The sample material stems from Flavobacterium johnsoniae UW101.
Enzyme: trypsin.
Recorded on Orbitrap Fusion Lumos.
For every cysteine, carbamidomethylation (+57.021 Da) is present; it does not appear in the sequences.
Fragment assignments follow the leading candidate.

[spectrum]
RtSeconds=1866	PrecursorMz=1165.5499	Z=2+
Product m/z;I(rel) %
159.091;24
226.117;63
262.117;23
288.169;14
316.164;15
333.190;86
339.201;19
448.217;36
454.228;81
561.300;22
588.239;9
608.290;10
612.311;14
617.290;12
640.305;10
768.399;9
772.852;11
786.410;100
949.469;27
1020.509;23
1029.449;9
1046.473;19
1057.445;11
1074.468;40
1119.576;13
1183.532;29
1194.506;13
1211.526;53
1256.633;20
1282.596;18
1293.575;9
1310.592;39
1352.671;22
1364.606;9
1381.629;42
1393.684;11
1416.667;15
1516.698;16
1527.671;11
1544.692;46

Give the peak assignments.
159.091 [imm. W] | 226.117 [PQ internal] | 262.117 [b3] | 316.164 [y2-NH3] | 333.190 [y2] | 339.201 [PQI internal] | 448.217 [y3] | 454.228 [PQID internal] | 561.300 [y4] | 588.239 [b7-NH3] | 640.305 [PQIDW internal] | 768.399 [y6-H2O] | 772.852 [b15++] | 786.410 [y6] | 949.469 [y7] | 1020.509 [y8] | 1046.473 [a11] | 1057.445 [b11-NH3] | 1074.468 [b11] | 1119.576 [y9] | 1183.532 [a12] | 1194.506 [b12-NH3] | 1211.526 [b12] | 1256.633 [y10] | 1282.596 [a13] | 1293.575 [b13-NH3] | 1310.592 [b13] | 1364.606 [b14-NH3] | 1381.629 [b14] | 1393.684 [y11] | 1516.698 [a15] | 1527.671 [b15-NH3] | 1544.692 [b15]

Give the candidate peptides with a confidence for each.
{"FGGATGNFNAHHVAYPQIDWK": "near certain"}

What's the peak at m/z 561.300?
The peak at m/z 561.300 comes from y4, that is, the last 4 residues (IDWK), charge 1+.

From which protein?
Adenylosuccinate lyase (Fjoh_5015, A5F9V7), residues 206 to 226.

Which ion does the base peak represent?
m/z 786.410: y6, the last 6 residues (PQIDWK), charge 1+.